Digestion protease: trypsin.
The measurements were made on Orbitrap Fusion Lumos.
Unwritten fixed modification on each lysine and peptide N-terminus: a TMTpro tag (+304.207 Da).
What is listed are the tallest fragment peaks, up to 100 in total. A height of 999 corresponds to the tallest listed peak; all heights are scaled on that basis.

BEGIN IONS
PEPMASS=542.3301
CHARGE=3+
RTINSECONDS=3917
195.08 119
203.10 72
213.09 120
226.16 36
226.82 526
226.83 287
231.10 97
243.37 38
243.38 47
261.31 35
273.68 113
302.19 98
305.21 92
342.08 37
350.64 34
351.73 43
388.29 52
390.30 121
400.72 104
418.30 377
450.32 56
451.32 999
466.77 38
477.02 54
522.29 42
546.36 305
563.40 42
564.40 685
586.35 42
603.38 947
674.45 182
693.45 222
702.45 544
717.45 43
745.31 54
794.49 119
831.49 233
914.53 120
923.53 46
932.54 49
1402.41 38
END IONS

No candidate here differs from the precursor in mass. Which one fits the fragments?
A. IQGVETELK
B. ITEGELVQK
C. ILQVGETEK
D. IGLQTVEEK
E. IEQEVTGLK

IQGVETELK, listed as A. Ion types: b and y; matched: 12 for A, 3 for B, 3 for C, 3 for D and 4 for E.

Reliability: 99%
What each peak is:
y1	451.32
b3	603.38
y2	564.40
b4	702.45
b1	418.30
b2	546.36
b5	831.49
y3	693.45
a4	674.45
a1	390.30
b6-H2O	914.53
int ET-H2O	213.09
y4	794.49
int ET	231.10
whole tag	305.21
int ET-CO	203.10
b6	932.54
y5	923.53
b3-NH3	586.35
y1++	226.16